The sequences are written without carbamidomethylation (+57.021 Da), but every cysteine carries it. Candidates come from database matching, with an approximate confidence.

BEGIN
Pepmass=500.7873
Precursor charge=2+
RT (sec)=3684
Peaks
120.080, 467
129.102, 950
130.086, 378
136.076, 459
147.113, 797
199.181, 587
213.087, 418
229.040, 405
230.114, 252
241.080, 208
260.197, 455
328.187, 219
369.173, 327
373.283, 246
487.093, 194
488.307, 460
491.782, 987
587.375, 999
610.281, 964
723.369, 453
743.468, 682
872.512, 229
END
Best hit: QEGVVDILK
Confidence: confident
Mods: none; Molecular formula: C44H77N11O15; Mass error: -0.0 ppm; Source protein: Tyrosine-protein phosphatase non-receptor type 5 (PTPN5, P54829); Residues: 518-526; Organism: Homo sapiens; Precursor neutral mass: 999.560 Da; Residues whose order the peaks leave open: G3-V4
Fragment ions: 129.102 -> y1-H2O; 130.086 -> y1-NH3; 147.113 -> y1; 230.114 -> a2; 241.080 -> b2-NH3; 260.197 -> y2; 328.187 -> VDI internal; 373.283 -> y3; 488.307 -> y4; 491.782 -> prec-H2O++; 587.375 -> y5; 610.281 -> b6-H2O; 723.369 -> b7-H2O; 743.468 -> y7; 872.512 -> y8

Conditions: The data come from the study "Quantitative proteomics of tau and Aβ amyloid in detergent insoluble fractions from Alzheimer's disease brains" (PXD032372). The sample is from Homo sapiens. Sample conditions: material: frontal cortex; clinical group: Alzheimer's disease. Enzyme used for proteolysis: trypsin. Note that the data were acquired on Orbitrap Eclipse with HCD fragmentation.